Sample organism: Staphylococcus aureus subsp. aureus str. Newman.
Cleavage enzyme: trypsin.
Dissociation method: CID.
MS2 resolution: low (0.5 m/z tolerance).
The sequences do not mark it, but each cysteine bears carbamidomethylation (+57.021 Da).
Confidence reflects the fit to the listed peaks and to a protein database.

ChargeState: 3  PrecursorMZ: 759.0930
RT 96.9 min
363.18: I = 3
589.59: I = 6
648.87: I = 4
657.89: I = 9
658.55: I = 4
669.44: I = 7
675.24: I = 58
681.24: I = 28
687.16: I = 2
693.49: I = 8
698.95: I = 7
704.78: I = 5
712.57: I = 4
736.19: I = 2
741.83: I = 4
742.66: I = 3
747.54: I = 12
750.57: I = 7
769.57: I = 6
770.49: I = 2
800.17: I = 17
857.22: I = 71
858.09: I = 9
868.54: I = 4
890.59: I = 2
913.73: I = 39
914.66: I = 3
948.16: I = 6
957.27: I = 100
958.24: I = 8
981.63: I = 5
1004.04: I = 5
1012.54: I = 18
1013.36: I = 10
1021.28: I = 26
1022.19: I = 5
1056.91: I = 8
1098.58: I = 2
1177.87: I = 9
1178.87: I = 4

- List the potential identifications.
  YAQSLNVNAHPVIVGPITFVK(+8.01) - confident

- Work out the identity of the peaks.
  y6 712.57
y7 769.57
y8 868.54
y9 981.63
y11 1177.87
y12²⁺ 657.89
y13²⁺ 693.49
y14²⁺ 750.57
y15²⁺ 800.17
y16²⁺ 857.22
y17²⁺ 913.73
y18²⁺ 957.27
y19²⁺ 1021.28
y19³⁺ 681.24
y20²⁺ 1056.91
b3 363.18
b8 890.59
b10 1098.58
y12-H2O²⁺ 648.87
y18-H2O²⁺ 948.16
y19-H2O³⁺ 675.24
y19-NH3²⁺ or y19-H2O²⁺ 1012.54
y7+i 770.49
y11+i 1178.87

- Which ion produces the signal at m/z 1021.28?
  Peak at m/z 1021.28, assigned y19²⁺: the last 19 residues (QSLNVNAHPVIVGPITFVK), charge 2+.

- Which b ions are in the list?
  b3, b8 and b10.